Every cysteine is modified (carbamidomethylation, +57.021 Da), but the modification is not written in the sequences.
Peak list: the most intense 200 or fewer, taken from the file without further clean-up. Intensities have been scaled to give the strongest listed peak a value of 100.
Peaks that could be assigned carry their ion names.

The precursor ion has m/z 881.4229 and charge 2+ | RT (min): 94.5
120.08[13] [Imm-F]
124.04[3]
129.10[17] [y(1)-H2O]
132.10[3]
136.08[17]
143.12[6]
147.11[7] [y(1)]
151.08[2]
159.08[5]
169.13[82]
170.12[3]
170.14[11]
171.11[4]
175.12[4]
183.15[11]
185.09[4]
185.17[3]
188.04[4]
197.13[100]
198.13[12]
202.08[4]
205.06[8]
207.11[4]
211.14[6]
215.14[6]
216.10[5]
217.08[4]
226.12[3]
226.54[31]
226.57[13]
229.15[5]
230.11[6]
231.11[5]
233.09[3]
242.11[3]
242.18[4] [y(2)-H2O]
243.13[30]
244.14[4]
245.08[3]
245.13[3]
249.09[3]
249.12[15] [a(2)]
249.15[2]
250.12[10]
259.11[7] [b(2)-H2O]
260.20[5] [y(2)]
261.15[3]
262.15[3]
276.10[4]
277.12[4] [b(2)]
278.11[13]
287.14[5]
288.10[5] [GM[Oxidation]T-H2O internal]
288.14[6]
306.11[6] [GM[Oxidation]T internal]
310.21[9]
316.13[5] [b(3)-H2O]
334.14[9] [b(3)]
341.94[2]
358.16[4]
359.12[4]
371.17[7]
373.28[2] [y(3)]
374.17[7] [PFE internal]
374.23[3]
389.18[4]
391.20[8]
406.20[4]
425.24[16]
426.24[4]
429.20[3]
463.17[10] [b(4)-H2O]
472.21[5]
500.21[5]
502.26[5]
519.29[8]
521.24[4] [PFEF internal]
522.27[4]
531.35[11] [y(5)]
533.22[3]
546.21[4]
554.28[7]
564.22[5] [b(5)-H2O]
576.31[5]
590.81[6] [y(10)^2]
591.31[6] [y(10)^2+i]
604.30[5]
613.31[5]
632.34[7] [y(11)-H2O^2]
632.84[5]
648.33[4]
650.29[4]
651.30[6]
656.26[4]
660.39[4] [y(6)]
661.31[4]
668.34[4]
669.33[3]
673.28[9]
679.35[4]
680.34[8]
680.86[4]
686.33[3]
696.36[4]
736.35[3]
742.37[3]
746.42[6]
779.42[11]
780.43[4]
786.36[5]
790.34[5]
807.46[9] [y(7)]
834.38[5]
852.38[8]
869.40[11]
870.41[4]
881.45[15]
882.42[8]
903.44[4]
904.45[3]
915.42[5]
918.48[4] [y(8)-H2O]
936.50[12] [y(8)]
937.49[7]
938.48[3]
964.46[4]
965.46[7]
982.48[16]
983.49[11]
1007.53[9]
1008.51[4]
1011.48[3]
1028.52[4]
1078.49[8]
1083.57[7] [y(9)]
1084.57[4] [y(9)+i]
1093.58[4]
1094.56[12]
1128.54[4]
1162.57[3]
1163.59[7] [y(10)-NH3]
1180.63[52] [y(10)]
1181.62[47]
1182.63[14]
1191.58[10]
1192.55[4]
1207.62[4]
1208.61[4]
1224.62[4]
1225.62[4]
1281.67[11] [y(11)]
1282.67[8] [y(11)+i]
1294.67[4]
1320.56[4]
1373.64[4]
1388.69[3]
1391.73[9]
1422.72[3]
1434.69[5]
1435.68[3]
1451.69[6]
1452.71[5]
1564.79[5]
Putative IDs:
- EFGM[Oxidation]TPFEFEGTLLK	99%
Error: -1.1 ppm
Share of listed intensity explained: 22%
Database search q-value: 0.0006
Protein: Oxidoreductase (CBS1_07700, A0ABX5QU12)
Protein positions: 472-486
Protein's organism: Fervidobacterium changbaicum
Precursor neutral mass: 1760.831 Da
Order not fixed by the main ion series: E1-F2, G11-T12

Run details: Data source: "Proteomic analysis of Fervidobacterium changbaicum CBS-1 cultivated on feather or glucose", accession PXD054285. The sample was taken from Fervidobacterium changbaicum. Recorded for this sample: strain: CBS-1; genome: CP026721. The peptides result from digestion with trypsin. Acquisition was done on Orbitrap Exploris 480.